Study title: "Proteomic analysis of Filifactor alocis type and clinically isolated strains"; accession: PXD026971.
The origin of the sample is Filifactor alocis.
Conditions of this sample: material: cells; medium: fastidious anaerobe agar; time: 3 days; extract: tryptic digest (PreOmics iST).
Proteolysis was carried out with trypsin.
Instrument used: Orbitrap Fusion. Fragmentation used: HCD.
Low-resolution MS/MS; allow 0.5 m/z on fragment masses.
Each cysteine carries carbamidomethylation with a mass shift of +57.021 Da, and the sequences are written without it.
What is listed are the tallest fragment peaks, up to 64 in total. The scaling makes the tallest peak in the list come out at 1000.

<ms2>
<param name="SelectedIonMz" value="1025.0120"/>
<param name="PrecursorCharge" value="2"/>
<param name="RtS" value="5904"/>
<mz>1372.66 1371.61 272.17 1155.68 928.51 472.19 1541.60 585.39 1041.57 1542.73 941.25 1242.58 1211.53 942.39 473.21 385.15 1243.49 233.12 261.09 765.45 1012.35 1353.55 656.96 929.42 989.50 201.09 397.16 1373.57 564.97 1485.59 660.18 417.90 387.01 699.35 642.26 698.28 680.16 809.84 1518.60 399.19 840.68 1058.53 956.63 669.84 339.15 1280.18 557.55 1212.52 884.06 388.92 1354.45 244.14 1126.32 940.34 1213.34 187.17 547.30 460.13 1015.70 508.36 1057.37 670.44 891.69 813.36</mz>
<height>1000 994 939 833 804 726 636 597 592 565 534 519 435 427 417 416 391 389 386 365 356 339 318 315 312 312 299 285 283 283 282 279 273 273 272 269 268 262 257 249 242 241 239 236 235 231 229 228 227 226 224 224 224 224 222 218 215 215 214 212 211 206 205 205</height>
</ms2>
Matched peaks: 272.17 = y2; 385.15 = y3; 472.19 = y4; 508.36 = b5; 547.30 = b6-H2O; 564.97 = b6; 585.39 = y5; 660.18 = b7-H2O; 698.28 = y6; 813.36 = y7; 928.51 = y8; 929.42 = y8 M+1; 1041.57 = y9; 1155.68 = y10; 1242.58 = y11; 1243.49 = y11 M+1; 1371.61 = y12; 1372.66 = y12 M+1; 1541.60 = y14; 1542.73 = y14 M+1
ID: SSFGEGIESNLDDIISLPR (confidence 99%)
PTMs: none; Mass error: +1.6 ppm; Explained intensity: 47%; Backbone bonds with an ion: 13 of 18; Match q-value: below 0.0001; Organism: Filifactor alocis; Observed mass: 2048.009 Da